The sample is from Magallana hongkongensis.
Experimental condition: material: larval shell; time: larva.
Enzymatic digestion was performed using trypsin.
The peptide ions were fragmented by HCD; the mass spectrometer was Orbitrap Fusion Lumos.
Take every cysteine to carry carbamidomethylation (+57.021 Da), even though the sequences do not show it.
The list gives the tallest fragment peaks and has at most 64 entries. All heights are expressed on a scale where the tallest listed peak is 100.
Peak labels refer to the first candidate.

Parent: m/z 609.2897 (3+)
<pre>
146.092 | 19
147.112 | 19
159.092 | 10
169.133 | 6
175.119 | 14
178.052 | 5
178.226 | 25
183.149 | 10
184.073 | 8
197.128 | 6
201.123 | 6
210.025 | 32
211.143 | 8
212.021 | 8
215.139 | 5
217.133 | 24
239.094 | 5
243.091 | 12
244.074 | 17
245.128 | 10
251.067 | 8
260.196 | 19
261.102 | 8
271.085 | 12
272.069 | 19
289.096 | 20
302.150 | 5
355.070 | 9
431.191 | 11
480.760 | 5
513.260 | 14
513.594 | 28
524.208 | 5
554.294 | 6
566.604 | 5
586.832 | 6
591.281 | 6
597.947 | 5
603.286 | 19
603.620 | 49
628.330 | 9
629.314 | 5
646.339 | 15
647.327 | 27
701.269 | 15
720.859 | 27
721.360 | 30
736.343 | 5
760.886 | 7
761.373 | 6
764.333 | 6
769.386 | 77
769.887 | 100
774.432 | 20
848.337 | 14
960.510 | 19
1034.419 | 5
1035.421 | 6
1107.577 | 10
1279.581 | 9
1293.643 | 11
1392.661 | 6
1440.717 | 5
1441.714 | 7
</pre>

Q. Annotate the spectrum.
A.
* 147.112 = y(1)
* 260.196 = y(2)
* 646.339 = y(5)
* 774.432 = y(6)
* 960.510 = y(7)
* 480.760 = y(7)^2
* 1107.577 = y(8)
* 554.294 = y(8)^2
* 1293.643 = y(10)
* 647.327 = y(10)^2
* 1440.717 = y(11)
* 720.859 = y(11)^2
* 769.386 = y(12)^2
* 513.260 = y(12)^3
* 566.604 = y(13)^3
* 289.096 = b(2)
* 628.330 = y(5)-H2O
* 629.314 = y(5)-NH3
* 271.085 = b(2)-H2O
* 272.069 = b(2)-NH3
* 701.269 = b(6)-H2O
* 848.337 = b(7)-H2O
* 1034.419 = b(8)-H2O
* 261.102 = a(2)
* 603.286 = precursor-H2O^3
* 217.133 = internal PF-CO
* 245.128 = internal PF
* 302.150 = internal PFG
* 431.191 = internal PFGE
* 764.333 = internal PFGEFW
* 159.092 = immonium W
* 721.360 = y(11)^2 iso1
* 769.887 = y(12)^2 iso1
* 1035.421 = b(8)-H2O iso1
* 1441.714 = y(11) iso1

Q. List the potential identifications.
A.
1. QCPFGEFWKQEELK (prob. 0.99)